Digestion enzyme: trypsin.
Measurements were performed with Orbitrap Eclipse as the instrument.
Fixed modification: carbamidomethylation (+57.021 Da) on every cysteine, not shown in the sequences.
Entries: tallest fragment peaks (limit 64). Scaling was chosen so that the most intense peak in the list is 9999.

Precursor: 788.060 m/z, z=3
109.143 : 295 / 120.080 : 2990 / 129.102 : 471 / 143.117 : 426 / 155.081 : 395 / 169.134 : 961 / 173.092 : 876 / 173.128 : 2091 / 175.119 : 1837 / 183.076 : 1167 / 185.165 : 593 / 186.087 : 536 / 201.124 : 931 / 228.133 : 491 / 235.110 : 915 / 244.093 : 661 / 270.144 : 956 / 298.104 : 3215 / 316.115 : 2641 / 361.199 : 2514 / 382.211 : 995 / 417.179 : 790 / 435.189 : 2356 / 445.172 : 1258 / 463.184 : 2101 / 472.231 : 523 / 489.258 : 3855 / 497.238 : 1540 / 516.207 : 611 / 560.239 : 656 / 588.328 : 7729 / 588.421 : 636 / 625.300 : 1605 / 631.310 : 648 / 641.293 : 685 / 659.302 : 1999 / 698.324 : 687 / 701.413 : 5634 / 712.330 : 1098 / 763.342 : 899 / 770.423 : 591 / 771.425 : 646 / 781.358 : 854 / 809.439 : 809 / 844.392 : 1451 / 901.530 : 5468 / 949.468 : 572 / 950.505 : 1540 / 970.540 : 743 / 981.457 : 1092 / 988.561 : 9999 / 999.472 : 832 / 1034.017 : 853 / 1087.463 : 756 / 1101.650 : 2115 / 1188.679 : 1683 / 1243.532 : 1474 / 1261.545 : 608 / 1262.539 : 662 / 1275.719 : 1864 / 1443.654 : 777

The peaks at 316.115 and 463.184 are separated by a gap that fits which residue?
The spacing comes out at 147.069. That corresponds to phenylalanine (F), residue mass 147.068.

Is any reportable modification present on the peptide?
None.

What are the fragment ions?
y1 175.119
y2 361.199
y3 489.258
y4 588.328
y5 701.413
y7 901.530
y8 988.561
y9 1101.650
y10 1188.679
y11 1275.719
y17²⁺ 950.505
b3 316.115
b4 463.184
b5 560.239
b6 659.302
b8 844.392
b10 1087.463
b12 1261.545
y3-NH3 472.231
y6-H2O 770.423
y6-NH3 771.425
y8-H2O 970.540
b2-H2O 183.076
b3-H2O 298.104
b4-H2O 445.172
b6-H2O 641.293
b7-H2O 698.324
b12-H2O 1243.532
b14-H2O 1443.654
a2 173.092
a4 435.189
a6 631.310
internal SL-CO 173.128
internal GQ 186.087
internal SL 201.124
internal VQ 228.133
internal QD 244.093
internal PVGQ 382.211
internal PVGQD 497.238
internal PVGQDQ 625.300
F immonium 120.080
b12 isotope 1262.539

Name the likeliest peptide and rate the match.
EADFPVGQDQSSLSLSLVQWR
Reliability: near certain

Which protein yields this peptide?
Chloroplast protein import component Toc159 (Q9LKR1, Pisum sativum), residues 1375 to 1395; the same sequence is also encoded elsewhere (other genes: 4).

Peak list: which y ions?
y1, y2, y3, y4, y5, y7, y8, y9, y10, y11 and y17.